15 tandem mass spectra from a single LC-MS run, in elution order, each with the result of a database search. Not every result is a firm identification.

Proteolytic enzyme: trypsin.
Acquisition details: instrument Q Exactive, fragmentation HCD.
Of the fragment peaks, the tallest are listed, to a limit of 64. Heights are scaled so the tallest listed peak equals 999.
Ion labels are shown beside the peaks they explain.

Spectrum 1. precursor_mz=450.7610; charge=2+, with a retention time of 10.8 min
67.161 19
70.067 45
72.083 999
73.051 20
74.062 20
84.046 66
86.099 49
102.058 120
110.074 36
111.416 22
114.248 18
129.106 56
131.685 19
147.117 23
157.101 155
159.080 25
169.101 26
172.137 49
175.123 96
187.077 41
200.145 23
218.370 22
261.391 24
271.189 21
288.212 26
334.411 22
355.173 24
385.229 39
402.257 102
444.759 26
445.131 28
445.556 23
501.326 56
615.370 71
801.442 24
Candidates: unknown

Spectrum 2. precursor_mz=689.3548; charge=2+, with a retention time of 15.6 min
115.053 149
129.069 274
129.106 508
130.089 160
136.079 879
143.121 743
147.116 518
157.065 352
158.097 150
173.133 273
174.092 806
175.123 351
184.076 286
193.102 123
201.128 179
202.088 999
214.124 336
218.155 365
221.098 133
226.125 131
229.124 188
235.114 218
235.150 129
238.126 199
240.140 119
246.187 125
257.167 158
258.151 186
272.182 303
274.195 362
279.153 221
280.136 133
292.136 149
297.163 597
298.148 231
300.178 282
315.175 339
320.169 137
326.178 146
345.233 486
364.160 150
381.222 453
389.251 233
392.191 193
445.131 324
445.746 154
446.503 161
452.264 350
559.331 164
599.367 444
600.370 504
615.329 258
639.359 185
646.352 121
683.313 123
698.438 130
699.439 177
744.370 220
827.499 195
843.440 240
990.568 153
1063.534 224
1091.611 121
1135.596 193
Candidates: unidentified

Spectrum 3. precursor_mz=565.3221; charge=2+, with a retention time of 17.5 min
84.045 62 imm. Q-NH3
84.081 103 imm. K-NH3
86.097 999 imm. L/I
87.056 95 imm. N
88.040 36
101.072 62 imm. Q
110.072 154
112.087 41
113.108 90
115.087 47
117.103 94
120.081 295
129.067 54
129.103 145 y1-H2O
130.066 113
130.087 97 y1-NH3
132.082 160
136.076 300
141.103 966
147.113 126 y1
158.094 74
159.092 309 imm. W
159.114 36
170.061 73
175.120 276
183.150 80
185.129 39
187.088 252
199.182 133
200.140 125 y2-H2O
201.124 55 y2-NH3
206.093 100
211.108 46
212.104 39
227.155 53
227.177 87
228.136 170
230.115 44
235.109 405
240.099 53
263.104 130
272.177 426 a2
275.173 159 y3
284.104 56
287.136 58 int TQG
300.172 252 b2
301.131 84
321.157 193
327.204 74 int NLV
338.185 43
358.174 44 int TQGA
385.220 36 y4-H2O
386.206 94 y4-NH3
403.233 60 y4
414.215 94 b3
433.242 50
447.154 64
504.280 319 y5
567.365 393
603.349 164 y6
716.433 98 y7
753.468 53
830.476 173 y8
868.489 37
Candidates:
1. LWNLVTQGAK 90%

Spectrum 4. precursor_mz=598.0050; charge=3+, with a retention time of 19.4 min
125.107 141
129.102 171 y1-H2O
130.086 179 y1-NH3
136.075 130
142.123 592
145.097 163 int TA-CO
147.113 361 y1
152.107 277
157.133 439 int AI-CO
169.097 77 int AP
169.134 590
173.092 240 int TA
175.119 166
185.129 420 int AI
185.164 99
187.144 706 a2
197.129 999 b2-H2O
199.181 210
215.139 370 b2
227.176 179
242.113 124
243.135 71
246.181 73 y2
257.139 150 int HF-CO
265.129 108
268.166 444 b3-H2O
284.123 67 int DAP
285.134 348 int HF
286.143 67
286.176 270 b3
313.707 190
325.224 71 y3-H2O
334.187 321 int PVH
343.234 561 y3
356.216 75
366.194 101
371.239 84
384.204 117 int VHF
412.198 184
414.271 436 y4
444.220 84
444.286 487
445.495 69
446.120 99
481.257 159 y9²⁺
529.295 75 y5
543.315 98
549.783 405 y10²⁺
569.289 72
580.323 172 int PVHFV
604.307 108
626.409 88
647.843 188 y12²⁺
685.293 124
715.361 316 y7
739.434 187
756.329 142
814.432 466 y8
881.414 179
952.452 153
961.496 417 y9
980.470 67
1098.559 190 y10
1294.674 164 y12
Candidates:
1. LTAIVPVHFVGEDAPVK 99%

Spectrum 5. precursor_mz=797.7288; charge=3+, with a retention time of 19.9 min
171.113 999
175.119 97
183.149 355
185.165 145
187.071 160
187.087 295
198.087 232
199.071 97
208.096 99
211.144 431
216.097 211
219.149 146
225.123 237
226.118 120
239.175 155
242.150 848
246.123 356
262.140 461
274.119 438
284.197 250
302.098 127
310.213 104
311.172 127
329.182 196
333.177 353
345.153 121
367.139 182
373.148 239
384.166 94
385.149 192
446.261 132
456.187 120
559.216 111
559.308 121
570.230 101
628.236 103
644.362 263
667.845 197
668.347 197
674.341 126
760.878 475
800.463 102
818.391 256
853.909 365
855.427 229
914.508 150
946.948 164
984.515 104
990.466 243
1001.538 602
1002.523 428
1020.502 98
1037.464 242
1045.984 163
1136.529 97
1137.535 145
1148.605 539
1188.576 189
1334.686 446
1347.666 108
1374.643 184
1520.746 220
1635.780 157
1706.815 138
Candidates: unassigned

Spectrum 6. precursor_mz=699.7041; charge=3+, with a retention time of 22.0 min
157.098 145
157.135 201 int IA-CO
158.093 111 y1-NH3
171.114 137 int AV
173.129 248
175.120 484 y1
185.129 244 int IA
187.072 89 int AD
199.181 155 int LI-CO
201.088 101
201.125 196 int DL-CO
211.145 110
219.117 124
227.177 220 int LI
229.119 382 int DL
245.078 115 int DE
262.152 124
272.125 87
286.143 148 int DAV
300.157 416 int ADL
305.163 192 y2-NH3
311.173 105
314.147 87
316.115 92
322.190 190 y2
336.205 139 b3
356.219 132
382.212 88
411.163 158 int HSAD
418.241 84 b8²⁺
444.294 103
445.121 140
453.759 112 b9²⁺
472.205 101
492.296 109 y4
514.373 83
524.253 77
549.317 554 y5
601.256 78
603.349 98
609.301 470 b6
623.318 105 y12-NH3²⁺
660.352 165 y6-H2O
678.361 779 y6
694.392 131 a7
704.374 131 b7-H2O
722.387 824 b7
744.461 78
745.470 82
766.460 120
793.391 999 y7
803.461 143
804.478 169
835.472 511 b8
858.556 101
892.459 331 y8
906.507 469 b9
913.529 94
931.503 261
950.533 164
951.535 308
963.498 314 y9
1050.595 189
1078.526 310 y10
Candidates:
1. VVHSADLIALDAVDEGGIFR 99%

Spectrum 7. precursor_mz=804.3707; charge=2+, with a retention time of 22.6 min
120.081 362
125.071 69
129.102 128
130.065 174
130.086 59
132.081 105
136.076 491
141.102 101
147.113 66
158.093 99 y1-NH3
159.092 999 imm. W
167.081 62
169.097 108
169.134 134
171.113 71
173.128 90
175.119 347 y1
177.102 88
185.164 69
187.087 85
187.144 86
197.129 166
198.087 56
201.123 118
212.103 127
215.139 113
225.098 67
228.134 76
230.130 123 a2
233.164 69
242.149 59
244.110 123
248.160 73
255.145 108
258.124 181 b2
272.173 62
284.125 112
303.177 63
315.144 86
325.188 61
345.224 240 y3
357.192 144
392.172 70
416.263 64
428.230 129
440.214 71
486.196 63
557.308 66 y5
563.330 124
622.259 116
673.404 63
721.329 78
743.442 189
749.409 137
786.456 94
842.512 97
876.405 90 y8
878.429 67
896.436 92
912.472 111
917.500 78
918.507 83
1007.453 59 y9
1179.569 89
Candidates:
1. WALTEMGMMPDGIR 80%
2. another sequence or form 20%

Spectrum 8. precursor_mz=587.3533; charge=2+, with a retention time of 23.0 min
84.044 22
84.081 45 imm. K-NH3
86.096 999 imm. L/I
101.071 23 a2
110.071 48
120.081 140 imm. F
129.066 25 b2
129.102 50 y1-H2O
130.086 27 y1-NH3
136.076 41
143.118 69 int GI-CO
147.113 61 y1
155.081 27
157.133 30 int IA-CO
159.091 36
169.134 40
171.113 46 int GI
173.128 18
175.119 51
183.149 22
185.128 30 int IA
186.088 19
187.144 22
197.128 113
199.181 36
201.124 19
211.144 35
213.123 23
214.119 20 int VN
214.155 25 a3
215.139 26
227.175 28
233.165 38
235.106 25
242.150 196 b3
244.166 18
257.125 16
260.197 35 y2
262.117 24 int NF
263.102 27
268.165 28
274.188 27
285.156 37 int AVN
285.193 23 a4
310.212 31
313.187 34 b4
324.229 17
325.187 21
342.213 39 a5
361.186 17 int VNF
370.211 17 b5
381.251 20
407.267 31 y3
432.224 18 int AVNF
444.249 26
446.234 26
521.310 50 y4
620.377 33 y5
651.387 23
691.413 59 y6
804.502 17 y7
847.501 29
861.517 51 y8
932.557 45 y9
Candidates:
1. AGIAGLAVNFLK 99%

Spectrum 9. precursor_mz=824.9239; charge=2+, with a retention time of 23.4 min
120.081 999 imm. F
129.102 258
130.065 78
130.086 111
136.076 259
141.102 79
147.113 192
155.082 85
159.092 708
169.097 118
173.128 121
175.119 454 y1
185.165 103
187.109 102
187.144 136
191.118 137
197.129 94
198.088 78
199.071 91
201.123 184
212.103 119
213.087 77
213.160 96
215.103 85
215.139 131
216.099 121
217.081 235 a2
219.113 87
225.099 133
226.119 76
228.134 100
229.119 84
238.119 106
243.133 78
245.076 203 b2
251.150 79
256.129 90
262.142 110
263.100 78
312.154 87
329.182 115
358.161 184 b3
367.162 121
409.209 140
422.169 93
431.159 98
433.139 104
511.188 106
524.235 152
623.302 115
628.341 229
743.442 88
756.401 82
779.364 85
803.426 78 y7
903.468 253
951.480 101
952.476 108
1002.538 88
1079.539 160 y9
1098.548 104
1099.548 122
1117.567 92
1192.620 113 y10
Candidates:
1. EDIVIFEGELESLR 90%

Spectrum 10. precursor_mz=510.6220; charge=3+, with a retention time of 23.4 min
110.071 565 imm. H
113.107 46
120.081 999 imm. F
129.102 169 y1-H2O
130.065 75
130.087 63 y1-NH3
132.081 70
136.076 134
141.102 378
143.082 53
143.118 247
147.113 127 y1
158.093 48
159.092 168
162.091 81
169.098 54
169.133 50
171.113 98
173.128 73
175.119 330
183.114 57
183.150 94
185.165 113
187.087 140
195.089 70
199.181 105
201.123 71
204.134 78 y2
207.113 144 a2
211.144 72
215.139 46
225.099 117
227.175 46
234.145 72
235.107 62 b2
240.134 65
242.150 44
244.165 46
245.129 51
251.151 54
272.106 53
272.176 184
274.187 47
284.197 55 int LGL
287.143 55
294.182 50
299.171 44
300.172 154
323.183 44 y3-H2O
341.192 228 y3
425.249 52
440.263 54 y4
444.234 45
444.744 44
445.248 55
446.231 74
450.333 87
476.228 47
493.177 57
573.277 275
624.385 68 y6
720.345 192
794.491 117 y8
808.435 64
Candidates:
1. FSMGTVLGLIAVHGK 95%

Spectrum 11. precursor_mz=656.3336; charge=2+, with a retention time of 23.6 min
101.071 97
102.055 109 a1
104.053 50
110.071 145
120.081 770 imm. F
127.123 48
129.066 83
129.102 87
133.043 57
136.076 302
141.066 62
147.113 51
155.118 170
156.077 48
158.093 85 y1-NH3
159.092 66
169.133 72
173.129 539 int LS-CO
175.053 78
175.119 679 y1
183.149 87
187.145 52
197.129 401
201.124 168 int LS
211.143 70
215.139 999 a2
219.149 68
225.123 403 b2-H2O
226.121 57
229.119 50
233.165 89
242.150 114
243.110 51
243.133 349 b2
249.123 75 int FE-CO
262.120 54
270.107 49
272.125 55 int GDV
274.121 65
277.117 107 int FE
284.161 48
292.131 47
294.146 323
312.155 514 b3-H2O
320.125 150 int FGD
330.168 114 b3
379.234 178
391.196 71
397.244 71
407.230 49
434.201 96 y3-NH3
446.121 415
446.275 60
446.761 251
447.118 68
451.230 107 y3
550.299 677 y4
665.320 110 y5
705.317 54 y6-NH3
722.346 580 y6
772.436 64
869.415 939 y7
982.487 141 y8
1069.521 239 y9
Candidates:
1. ELSIFGDVFER 99%

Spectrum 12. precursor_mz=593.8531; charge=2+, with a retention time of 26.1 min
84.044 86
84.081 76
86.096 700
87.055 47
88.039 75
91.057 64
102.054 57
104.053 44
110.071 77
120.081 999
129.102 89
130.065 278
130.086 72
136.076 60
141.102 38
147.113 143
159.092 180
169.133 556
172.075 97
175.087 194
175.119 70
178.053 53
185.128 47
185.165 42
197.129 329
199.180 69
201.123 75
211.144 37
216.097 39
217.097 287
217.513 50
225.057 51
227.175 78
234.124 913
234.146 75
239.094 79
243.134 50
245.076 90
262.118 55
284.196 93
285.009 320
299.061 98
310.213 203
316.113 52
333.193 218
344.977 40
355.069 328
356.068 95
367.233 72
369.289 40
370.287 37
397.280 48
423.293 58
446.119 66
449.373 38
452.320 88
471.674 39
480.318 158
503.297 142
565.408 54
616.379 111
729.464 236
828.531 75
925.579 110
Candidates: no reliable match

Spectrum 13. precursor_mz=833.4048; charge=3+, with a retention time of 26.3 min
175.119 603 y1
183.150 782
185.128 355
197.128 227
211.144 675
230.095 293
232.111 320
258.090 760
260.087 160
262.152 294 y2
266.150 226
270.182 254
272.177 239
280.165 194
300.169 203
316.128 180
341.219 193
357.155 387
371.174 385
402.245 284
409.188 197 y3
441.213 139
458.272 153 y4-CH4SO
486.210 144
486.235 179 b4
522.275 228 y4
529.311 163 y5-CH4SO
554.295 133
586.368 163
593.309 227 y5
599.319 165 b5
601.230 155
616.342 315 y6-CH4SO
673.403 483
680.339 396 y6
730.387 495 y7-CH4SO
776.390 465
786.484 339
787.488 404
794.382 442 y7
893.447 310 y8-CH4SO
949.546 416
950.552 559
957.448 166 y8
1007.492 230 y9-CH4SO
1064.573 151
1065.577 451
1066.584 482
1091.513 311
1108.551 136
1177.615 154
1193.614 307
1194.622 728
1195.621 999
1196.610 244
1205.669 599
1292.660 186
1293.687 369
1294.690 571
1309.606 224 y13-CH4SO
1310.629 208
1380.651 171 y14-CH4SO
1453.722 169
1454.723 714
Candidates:
1. GLEWLGVIWAGGSTNYNSALM[+15.9949]SR 90%
Probably co-isolated: LPC[+57.0215]VEDYLSAILNR [z=2] - b2 211.144, b3 371.174, y3 402.245, y5 586.368, y6 673.403, y7 786.484, y8 949.546, y9 1064.573, y10 1193.614

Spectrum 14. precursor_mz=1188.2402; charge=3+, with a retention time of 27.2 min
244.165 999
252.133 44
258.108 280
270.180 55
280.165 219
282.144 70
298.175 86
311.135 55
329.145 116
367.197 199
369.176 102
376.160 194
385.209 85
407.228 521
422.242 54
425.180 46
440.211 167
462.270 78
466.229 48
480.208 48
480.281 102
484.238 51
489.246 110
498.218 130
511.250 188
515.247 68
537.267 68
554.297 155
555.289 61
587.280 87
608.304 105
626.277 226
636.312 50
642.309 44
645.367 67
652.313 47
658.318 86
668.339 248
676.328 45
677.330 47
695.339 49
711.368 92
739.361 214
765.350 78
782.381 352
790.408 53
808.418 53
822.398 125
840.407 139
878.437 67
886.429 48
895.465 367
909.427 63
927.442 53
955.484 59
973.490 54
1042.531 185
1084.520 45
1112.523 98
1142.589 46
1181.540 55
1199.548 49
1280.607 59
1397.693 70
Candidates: unknown

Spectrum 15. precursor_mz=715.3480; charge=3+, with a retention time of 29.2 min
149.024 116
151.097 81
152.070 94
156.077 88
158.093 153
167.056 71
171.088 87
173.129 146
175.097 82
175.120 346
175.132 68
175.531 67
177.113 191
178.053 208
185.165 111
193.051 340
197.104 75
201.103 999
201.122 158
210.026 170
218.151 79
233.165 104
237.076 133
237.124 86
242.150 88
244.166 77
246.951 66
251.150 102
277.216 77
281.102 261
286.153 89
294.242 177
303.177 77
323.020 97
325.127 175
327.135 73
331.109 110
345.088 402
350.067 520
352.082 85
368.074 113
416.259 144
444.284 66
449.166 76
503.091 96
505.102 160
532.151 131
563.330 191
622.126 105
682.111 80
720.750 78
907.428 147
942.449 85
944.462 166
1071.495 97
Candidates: no confident match